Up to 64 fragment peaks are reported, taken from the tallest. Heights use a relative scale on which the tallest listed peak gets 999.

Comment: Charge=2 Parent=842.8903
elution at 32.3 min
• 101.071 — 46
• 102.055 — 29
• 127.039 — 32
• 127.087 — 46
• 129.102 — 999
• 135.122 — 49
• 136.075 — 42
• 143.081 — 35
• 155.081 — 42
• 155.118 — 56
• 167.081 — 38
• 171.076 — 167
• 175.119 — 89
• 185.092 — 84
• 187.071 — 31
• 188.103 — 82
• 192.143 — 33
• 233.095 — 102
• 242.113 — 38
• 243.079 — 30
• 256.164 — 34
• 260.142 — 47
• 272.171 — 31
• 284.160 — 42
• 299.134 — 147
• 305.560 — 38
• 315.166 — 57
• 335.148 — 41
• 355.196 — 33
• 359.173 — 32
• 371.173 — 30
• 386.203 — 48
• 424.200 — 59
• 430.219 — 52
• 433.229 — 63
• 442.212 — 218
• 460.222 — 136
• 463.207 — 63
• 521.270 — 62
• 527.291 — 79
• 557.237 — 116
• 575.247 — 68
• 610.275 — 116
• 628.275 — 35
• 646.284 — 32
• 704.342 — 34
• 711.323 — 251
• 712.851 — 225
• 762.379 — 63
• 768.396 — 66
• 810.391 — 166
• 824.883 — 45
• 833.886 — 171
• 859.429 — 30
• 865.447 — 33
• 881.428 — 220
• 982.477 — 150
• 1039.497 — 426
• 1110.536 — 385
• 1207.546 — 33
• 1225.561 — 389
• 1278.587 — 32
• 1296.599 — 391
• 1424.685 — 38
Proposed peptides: {"EMKADAGTAVTFQC[Carbamidomethyl]R": "99%"}
Precursor error: -2.9 ppm
Bond coverage: 13 of 14
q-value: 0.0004
Species: Mus musculus
Stretches of unproven order: E1-M2
Marked peaks: imm(Q) (101.07); a1 (102.06); y1 (175.12); internal AD (187.07); a2 (233.10); b2-H2O (243.08); internal MK (260.14); internal KAD (315.17); y2 (335.15); b3-H2O (371.17); internal KADA (386.20); b4-H2O (442.21); b4 (460.22); y3 (463.21); b5-H2O (557.24); b5 (575.25); y4 (610.28); b6-H2O (628.28); b6 (646.28); y13-NH3++ (704.34); y5 (711.32); y13++ (712.85); y6 (810.39); parent-H2O++ (833.89); y7 (881.43); y8 (982.48); y9 (1039.50); y10 (1110.54); y11-H2O (1207.55); y11 (1225.56); y12-H2O (1278.59); y12 (1296.60); y13 (1424.69)

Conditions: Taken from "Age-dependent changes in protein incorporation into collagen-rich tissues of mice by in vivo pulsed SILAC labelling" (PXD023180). Species of origin: Mus musculus. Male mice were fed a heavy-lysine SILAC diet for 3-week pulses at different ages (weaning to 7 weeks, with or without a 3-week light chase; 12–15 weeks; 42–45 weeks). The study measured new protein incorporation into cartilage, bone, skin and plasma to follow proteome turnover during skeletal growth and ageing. Experimental condition: treatment: pulsed SILAC heavy lysine diet. Enzyme used for proteolysis: trypsin. The method of fragmentation was HCD.